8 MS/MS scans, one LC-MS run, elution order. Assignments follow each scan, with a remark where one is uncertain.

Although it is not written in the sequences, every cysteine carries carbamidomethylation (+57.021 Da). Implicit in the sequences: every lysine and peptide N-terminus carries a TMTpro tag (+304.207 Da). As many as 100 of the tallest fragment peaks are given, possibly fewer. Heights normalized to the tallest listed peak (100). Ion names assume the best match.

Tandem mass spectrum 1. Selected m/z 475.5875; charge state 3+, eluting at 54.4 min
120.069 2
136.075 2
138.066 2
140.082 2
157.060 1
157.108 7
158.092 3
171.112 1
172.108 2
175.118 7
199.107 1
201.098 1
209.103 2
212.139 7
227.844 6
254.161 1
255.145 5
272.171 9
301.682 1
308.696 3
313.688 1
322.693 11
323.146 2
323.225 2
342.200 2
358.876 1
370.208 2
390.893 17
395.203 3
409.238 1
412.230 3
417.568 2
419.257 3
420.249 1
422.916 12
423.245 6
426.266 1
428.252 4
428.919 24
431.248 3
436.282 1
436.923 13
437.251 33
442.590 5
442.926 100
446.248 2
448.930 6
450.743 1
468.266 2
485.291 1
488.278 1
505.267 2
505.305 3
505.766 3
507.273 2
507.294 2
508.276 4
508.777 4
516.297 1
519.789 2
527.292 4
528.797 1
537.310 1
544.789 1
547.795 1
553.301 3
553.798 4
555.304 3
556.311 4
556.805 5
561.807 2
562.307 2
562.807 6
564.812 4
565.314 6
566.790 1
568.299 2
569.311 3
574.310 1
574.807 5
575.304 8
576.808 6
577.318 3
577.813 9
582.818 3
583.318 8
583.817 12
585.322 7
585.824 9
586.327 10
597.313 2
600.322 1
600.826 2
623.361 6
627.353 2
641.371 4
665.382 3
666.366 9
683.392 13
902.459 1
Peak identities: y1 = 175.12, y2 = 272.17, y4 = 485.29, y6 = 683.39, y6^2+ = 342.20, y7^2+ = 420.25, b1 = 419.26, y1-18 = 157.11, y1-17 = 158.09, y2-18 = 254.16, y2-17 = 255.15, y4-17 = 468.27, y5-17 = 569.31, y6-18 = 665.38, y6-17 = 666.37, b2-98 = 488.28, b3-98^2+ = 322.69, p-98^3+ = 442.93, int. RPTG = 412.23
Plausible peptides:
1. NS(+79.97)RPTGRPR | 75%
2. none of these | 25%

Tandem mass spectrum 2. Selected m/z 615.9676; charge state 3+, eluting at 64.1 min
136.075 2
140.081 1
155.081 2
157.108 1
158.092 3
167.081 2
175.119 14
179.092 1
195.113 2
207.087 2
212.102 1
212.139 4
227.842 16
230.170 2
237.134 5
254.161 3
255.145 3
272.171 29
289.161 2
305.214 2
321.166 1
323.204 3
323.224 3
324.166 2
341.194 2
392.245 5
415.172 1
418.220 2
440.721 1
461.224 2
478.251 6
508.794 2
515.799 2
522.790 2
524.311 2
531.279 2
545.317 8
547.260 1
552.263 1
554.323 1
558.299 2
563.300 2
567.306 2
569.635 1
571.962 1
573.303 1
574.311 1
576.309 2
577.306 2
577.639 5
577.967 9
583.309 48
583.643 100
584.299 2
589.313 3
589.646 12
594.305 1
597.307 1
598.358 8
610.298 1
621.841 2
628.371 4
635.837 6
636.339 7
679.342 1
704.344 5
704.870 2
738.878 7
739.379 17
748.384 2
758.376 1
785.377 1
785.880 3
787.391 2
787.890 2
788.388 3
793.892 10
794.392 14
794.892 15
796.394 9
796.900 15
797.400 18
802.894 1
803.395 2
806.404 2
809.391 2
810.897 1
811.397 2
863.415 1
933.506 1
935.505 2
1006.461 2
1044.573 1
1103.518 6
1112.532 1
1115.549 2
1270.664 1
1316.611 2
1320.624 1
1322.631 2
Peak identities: y1 = 175.12, y2 = 272.17, b1 = 392.25, b3^2+ = 323.20, b8 = 1044.57, b8^2+ = 522.79, b10 = 1270.66, b10^2+ = 635.84, y1-18 = 157.11, y1-17 = 158.09, y2-18 = 254.16, y2-17 = 255.15, y3-98 = 341.19, y4-98 = 478.25, y6-98 = 704.34, y10-98 = 1006.46, y11-98 = 1103.52, y11-98^2+ = 552.26, b3-17 = 628.37, b12-98^2+ = 738.88, p-98^3+ = 583.31, p-17^3+ = 610.30, cleaved tag = 305.21, p-98^3+ 13C = 583.64, b10^2+ 13C = 636.34
Plausible peptides:
1. SPRPGSSAPEHS(+79.97)PR | 90%
Modified residues: phosphorylation on S12 | Stretches of unproven order: P2-R3, P4-A8, P9-E10, H11-S12

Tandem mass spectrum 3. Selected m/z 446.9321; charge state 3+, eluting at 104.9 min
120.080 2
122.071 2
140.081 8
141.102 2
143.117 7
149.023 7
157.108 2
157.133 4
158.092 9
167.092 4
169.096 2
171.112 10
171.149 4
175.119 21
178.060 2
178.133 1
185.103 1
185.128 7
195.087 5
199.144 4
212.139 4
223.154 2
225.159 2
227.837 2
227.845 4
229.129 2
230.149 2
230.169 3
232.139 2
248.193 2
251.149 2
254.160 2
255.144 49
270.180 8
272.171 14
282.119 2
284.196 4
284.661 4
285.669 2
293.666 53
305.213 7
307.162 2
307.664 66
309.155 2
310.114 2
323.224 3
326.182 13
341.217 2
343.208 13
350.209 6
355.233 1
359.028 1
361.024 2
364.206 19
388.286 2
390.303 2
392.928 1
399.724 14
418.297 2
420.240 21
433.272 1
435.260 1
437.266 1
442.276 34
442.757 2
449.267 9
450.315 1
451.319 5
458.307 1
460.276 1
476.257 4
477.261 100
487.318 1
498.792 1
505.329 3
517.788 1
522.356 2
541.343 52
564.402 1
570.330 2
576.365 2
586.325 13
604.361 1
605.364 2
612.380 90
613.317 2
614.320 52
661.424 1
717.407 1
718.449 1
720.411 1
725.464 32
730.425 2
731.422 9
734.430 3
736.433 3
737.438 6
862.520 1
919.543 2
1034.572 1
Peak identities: nothing assigned
Plausible peptides: unidentified

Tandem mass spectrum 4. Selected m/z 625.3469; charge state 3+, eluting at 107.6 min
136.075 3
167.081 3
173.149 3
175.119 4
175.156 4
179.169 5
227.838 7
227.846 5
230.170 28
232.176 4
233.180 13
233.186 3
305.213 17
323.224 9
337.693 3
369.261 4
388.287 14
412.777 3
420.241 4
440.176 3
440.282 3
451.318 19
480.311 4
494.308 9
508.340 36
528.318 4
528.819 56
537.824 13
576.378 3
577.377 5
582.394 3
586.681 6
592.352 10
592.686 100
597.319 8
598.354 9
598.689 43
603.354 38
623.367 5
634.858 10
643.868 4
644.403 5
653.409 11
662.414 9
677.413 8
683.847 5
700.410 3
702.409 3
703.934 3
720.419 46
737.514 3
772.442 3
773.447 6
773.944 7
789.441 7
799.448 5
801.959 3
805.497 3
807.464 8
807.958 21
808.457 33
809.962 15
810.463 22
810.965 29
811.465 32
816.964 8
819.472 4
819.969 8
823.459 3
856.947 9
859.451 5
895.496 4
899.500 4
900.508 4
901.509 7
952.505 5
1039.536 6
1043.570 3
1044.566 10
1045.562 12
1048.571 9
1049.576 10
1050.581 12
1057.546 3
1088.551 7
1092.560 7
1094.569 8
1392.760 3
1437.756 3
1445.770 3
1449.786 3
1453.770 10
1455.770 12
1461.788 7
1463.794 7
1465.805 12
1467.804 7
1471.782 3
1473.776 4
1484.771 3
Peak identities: nothing assigned
Plausible peptides: no reliable match

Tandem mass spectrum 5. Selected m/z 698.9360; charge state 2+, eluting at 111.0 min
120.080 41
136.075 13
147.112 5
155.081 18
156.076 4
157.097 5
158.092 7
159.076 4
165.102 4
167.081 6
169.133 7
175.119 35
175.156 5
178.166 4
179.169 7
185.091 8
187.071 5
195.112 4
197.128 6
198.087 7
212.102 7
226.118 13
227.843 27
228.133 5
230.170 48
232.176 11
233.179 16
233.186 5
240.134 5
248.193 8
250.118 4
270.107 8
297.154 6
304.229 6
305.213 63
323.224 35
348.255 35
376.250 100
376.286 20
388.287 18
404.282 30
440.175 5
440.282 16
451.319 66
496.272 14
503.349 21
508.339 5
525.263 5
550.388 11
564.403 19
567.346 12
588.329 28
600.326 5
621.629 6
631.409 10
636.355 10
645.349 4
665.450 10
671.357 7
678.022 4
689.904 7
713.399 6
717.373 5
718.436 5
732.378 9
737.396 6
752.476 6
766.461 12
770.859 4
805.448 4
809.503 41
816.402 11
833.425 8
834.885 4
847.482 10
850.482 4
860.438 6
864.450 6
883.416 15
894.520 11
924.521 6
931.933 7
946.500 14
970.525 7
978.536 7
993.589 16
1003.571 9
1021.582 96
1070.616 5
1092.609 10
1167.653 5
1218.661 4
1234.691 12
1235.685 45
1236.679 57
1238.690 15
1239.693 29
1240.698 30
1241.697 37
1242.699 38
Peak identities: y1 = 451.32, y2 = 550.39, y4 = 766.46, y5 = 894.52, y6 = 993.59, b1 = 404.28, b2 = 503.35, b3 = 631.41, b4 = 718.44, b5 = 847.48, a1 = 376.29, cleaved tag = 305.21
Plausible peptides:
1. VVQSEVK | 75%
2. none of these | 25%

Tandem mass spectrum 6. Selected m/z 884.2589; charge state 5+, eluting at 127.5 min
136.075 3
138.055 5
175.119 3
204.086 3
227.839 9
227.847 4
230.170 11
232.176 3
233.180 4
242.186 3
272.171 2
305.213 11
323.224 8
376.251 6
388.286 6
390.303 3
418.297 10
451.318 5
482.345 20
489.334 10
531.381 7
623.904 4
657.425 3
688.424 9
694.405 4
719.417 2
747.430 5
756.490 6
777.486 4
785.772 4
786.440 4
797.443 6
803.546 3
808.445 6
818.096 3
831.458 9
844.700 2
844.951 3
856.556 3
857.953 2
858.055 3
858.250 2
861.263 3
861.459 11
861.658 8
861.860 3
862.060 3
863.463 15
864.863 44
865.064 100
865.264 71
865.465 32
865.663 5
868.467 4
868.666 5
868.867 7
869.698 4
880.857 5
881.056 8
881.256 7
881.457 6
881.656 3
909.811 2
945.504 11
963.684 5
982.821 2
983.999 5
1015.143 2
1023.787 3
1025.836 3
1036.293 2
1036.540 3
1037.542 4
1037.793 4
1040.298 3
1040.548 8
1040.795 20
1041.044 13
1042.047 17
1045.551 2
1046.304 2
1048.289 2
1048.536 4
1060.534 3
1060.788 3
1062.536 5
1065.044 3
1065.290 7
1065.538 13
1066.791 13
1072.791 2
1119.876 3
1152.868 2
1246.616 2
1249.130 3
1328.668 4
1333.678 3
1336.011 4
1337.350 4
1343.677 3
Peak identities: nothing assigned
Plausible peptides: no reliable match

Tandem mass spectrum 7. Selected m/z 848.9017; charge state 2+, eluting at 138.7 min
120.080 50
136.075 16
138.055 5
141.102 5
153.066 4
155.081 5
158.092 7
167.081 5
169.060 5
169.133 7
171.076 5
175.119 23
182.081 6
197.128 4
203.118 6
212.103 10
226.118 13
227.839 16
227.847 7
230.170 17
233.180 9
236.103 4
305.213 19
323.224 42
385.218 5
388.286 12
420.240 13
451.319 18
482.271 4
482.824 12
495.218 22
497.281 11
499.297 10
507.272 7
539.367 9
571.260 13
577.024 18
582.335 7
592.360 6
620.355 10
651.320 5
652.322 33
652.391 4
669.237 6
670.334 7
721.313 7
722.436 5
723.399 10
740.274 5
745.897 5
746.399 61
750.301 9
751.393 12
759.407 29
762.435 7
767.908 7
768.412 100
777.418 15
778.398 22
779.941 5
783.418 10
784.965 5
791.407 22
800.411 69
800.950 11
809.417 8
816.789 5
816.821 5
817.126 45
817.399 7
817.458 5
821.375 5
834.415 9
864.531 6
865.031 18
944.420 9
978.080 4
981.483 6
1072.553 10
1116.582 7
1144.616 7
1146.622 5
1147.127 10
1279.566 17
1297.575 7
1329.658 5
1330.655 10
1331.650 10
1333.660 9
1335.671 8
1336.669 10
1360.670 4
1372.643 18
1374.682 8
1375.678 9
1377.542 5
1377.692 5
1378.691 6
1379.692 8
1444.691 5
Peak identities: y1 = 175.12, y4 = 499.30, b1 = 420.24, b2 = 507.27, b3 = 620.36, b4 = 783.42, y1-17 = 158.09, y3-17 = 385.22, y4-17 = 482.27, y5-64 = 582.34, a3 = 592.36, imm. Y = 136.08, cleaved tag = 305.21
Plausible peptides:
1. DSLYTS(+79.97)M(+15.99)PNLR | 30%
2. DSLYT(+79.97)SM(+15.99)PNLR | 25%
3. DSLY(+79.97)TSM(+15.99)PNLR | 5%
4. none of these | 40%

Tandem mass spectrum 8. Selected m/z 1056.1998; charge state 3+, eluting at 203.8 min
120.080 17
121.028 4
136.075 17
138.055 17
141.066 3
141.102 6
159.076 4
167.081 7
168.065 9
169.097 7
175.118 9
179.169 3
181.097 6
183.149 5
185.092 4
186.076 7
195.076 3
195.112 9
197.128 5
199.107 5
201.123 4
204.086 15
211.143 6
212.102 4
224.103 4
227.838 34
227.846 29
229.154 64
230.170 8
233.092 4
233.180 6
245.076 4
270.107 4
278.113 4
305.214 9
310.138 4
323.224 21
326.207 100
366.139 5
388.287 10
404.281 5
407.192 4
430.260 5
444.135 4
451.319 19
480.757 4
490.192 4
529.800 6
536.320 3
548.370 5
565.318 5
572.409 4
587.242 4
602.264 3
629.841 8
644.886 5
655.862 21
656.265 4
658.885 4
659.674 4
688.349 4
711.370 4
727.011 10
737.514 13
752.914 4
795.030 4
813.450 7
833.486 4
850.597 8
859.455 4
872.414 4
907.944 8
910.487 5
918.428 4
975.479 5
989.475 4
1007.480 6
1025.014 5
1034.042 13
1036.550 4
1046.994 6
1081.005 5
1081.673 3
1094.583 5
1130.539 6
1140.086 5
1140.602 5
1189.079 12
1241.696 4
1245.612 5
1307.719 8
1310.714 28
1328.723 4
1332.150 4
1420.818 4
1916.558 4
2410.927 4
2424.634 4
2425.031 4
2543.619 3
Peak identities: y2 = 229.15, y3 = 326.21, b1 = 737.51, b2 = 850.60, b4 = 1081.67, b5 = 1241.70, b10^2+ = 907.94, b11^2+ = 989.48, b15^2+ = 1189.08, b16^2+ = 1245.61, y2-18 = 211.14, b6-98 = 1310.71, b6-98^2+ = 655.86, b8-98^2+ = 752.91, b13-18^2+ = 1081.01, b14-18^2+ = 1130.54, b15-98^2+ = 1140.09, int. PPD = 310.14, int. PPPD = 407.19, int. PDYN = 490.19, int. PPDYN = 587.24, imm. Y = 136.08, cleaved tag = 305.21
Plausible peptides:
1. KIACCS(+79.97)PPPDYNSVVLYSTPPI | 99%
Modified residues: phosphorylation on S6 | Stretches of unproven order: A3-C4, S6-D10, N12-V15, Y17-T19, P21-I22

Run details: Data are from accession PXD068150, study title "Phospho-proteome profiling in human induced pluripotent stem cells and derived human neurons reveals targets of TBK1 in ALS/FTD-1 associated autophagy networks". In terms of species, the sample is from Homo sapiens. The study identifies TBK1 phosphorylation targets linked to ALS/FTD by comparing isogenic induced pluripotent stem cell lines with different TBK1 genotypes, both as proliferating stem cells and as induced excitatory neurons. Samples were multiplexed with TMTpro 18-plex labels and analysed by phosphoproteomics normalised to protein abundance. Conditions of this sample: method: TMTpro 18-plex, Orbitrap HCD MS2. For digestion, trypsin was used. How were the ions fragmented? By HCD.